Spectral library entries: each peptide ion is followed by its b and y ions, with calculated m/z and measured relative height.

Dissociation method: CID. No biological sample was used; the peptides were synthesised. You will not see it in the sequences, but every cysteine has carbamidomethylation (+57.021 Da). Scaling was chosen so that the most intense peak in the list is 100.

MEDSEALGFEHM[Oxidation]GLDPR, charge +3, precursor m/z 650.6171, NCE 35
<peaks>
mz = 261.090 intensity = 4 id = b2,
mz = 272.172 intensity = 41 id = y2,
mz = 376.117 intensity = 2 id = b3,
mz = 463.149 intensity = 1 id = b4,
mz = 559.258 intensity = 2 id = y9^2,
mz = 587.769 intensity = 10 id = y10^2,
mz = 592.192 intensity = 4 id = b5,
mz = 663.229 intensity = 2 id = b6,
mz = 679.830 intensity = 6 id = y12^2,
mz = 725.784 intensity = 1 id = b13^2,
mz = 744.351 intensity = 4 id = y13^2,
mz = 776.313 intensity = 7 id = b7,
mz = 782.326 intensity = 2 id = b14^2,
mz = 787.867 intensity = 6 id = y14^2,
mz = 833.335 intensity = 2 id = b8,
mz = 839.840 intensity = 100 id = b15^2,
mz = 841.398 intensity = 22 id = y7,
mz = 845.380 intensity = 37 id = y15^2,
mz = 909.902 intensity = 12 id = y16^2,
mz = 980.403 intensity = 2 id = b9
</peaks>

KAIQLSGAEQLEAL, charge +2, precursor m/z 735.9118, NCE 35
<peaks>
mz = 313.223 intensity = 5 id = b3,
mz = 332.182 intensity = 3 id = y3,
mz = 441.282 intensity = 6 id = b4,
mz = 445.266 intensity = 3 id = y4,
mz = 513.783 intensity = 4 id = b10^2,
mz = 554.366 intensity = 15 id = b5,
mz = 570.325 intensity = 14 id = b11^2,
mz = 573.324 intensity = 4 id = y5,
mz = 634.846 intensity = 26 id = b12^2,
mz = 641.398 intensity = 9 id = b6,
mz = 670.364 intensity = 100 id = b13^2,
mz = 698.420 intensity = 3 id = b7,
mz = 702.367 intensity = 4 id = y6,
mz = 769.457 intensity = 9 id = b8,
mz = 830.425 intensity = 5 id = y8,
mz = 898.499 intensity = 9 id = b9,
mz = 917.457 intensity = 9 id = y9,
mz = 1026.558 intensity = 10 id = b10,
mz = 1030.542 intensity = 4 id = y10,
mz = 1139.642 intensity = 14 id = b11,
mz = 1158.600 intensity = 4 id = y11,
mz = 1268.684 intensity = 8 id = b12,
mz = 1342.721 intensity = 2 id = y13
</peaks>

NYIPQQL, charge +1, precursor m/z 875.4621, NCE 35
<peaks>
mz = 260.160 intensity = 2 id = y2,
mz = 485.272 intensity = 100 id = y4,
mz = 598.356 intensity = 7 id = y5,
mz = 744.367 intensity = 8 id = b6
</peaks>

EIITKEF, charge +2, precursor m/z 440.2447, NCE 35
<peaks>
mz = 166.086 intensity = 44 id = y1,
mz = 243.134 intensity = 10 id = b2,
mz = 262.639 intensity = 1 id = y4^2,
mz = 293.184 intensity = 1 id = b5^2,
mz = 295.129 intensity = 7 id = y2,
mz = 319.181 intensity = 47 id = y5^2,
mz = 356.218 intensity = 3 id = b3,
mz = 357.705 intensity = 7 id = b6^2,
mz = 375.723 intensity = 4 id = y6^2,
mz = 423.224 intensity = 73 id = y3,
mz = 457.266 intensity = 1 id = b4,
mz = 524.271 intensity = 100 id = y4,
mz = 585.361 intensity = 8 id = b5,
mz = 637.356 intensity = 32 id = y5,
mz = 714.403 intensity = 8 id = b6
</peaks>

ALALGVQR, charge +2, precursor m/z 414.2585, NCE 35
<peaks>
mz = 175.119 intensity = 6 id = y1,
mz = 185.128 intensity = 41 id = b2,
mz = 256.166 intensity = 40 id = b3,
mz = 286.679 intensity = 1 id = y5^2,
mz = 303.178 intensity = 10 id = y2,
mz = 322.198 intensity = 22 id = y6^2,
mz = 369.250 intensity = 44 id = b4,
mz = 378.740 intensity = 6 id = y7^2,
mz = 402.246 intensity = 24 id = y3,
mz = 426.271 intensity = 9 id = b5,
mz = 459.267 intensity = 100 id = y4,
mz = 525.340 intensity = 8 id = b6,
mz = 572.352 intensity = 40 id = y5,
mz = 643.389 intensity = 95 id = y6,
mz = 653.398 intensity = 6 id = b7
</peaks>

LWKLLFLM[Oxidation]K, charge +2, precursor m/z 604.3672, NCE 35
<peaks>
mz = 277.654 intensity = 1 id = y4^2,
mz = 294.148 intensity = 7 id = y2,
mz = 300.171 intensity = 43 id = b2,
mz = 327.721 intensity = 1 id = b5^2,
mz = 334.196 intensity = 3 id = y5^2,
mz = 401.255 intensity = 2 id = b6^2,
mz = 407.232 intensity = 12 id = y3,
mz = 428.266 intensity = 13 id = b3,
mz = 454.786 intensity = 50 id = y7^2,
mz = 457.797 intensity = 3 id = b7^2,
mz = 531.314 intensity = 4 id = b8^2,
mz = 541.350 intensity = 37 id = b4,
mz = 547.825 intensity = 36 id = y8^2,
mz = 554.301 intensity = 62 id = y4,
mz = 654.434 intensity = 27 id = b5,
mz = 667.385 intensity = 54 id = y5,
mz = 780.469 intensity = 84 id = y6,
mz = 801.502 intensity = 10 id = b6,
mz = 908.564 intensity = 100 id = y7,
mz = 914.586 intensity = 8 id = b7,
mz = 1061.622 intensity = 10 id = b8,
mz = 1094.643 intensity = 2 id = y8
</peaks>

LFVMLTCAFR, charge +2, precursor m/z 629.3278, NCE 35
<peaks>
mz = 261.160 intensity = 50 id = b2,
mz = 322.187 intensity = 29 id = y2,
mz = 327.655 intensity = 5 id = y5^2,
mz = 360.228 intensity = 41 id = b3,
mz = 384.197 intensity = 4 id = y6^2,
mz = 393.224 intensity = 16 id = y3,
mz = 449.717 intensity = 4 id = y7^2,
mz = 491.269 intensity = 29 id = b4,
mz = 499.252 intensity = 45 id = y8^2,
mz = 553.255 intensity = 54 id = y4,
mz = 572.786 intensity = 20 id = y9^2,
mz = 604.353 intensity = 57 id = b5,
mz = 654.303 intensity = 100 id = y5,
mz = 705.400 intensity = 25 id = b6,
mz = 767.387 intensity = 62 id = y6,
mz = 865.431 intensity = 9 id = b7,
mz = 898.427 intensity = 82 id = y7,
mz = 936.468 intensity = 24 id = b8,
mz = 997.496 intensity = 70 id = y8,
mz = 1083.537 intensity = 20 id = b9,
mz = 1144.564 intensity = 1 id = y9
</peaks>

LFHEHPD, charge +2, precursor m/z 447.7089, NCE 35
<peaks>
mz = 231.098 intensity = 69 id = y2,
mz = 249.103 intensity = 2 id = y4^2,
mz = 261.160 intensity = 10 id = b2,
mz = 317.633 intensity = 100 id = y5^2,
mz = 332.664 intensity = 1 id = b5^2,
mz = 368.156 intensity = 6 id = y3,
mz = 381.190 intensity = 6 id = b6^2,
mz = 391.167 intensity = 33 id = y6^2,
mz = 398.219 intensity = 18 id = b3,
mz = 497.199 intensity = 19 id = y4,
mz = 527.261 intensity = 4 id = b4,
mz = 634.258 intensity = 57 id = y5,
mz = 664.320 intensity = 50 id = b5,
mz = 781.326 intensity = 4 id = y6
</peaks>

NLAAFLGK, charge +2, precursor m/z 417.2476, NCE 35
<peaks>
mz = 204.134 intensity = 3 id = y2,
mz = 228.134 intensity = 40 id = b2,
mz = 299.171 intensity = 12 id = b3,
mz = 317.218 intensity = 4 id = y3,
mz = 360.226 intensity = 2 id = y7^2,
mz = 370.208 intensity = 3 id = b4,
mz = 464.287 intensity = 6 id = y4,
mz = 535.324 intensity = 22 id = y5,
mz = 606.361 intensity = 100 id = y6,
mz = 630.361 intensity = 2 id = b6
</peaks>

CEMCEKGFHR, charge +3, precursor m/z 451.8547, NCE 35
<peaks>
mz = 175.119 intensity = 17 id = y1,
mz = 258.638 intensity = 7 id = y4^2,
mz = 290.081 intensity = 12 id = b2,
mz = 312.178 intensity = 8 id = y2,
mz = 322.685 intensity = 12 id = y5^2,
mz = 387.206 intensity = 7 id = y6^2,
mz = 419.648 intensity = 12 id = b6^2,
mz = 421.121 intensity = 13 id = b3,
mz = 459.246 intensity = 7 id = y3,
mz = 467.222 intensity = 25 id = y7^2,
mz = 516.268 intensity = 18 id = y4,
mz = 521.693 intensity = 5 id = b8^2,
mz = 532.742 intensity = 100 id = y8^2,
mz = 581.152 intensity = 10 id = b4,
mz = 590.223 intensity = 25 id = b9^2,
mz = 597.263 intensity = 15 id = y9^2,
mz = 644.363 intensity = 2 id = y5,
mz = 710.194 intensity = 3 id = b5,
mz = 773.405 intensity = 3 id = y6
</peaks>

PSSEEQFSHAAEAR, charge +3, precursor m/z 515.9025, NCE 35
<peaks>
mz = 175.119 intensity = 2 id = y1,
mz = 185.092 intensity = 6 id = b2,
mz = 246.156 intensity = 27 id = y2,
mz = 272.124 intensity = 1 id = b3,
mz = 327.670 intensity = 10 id = y6^2,
mz = 371.186 intensity = 5 id = y7^2,
mz = 375.199 intensity = 3 id = y3,
mz = 401.167 intensity = 5 id = b4,
mz = 444.720 intensity = 5 id = y8^2,
mz = 446.236 intensity = 12 id = y4,
mz = 508.749 intensity = 10 id = y9^2,
mz = 530.209 intensity = 3 id = b5,
mz = 550.736 intensity = 6 id = b10^2,
mz = 573.270 intensity = 10 id = y10^2,
mz = 586.254 intensity = 4 id = b11^2,
mz = 637.792 intensity = 11 id = y11^2,
mz = 650.776 intensity = 31 id = b12^2,
mz = 654.332 intensity = 8 id = y6,
mz = 658.268 intensity = 5 id = b6,
mz = 681.308 intensity = 100 id = y12^2,
mz = 686.294 intensity = 3 id = b13^2,
mz = 724.824 intensity = 95 id = y13^2,
mz = 741.364 intensity = 7 id = y7,
mz = 805.336 intensity = 2 id = b7,
mz = 888.432 intensity = 2 id = y8,
mz = 892.368 intensity = 3 id = b8
</peaks>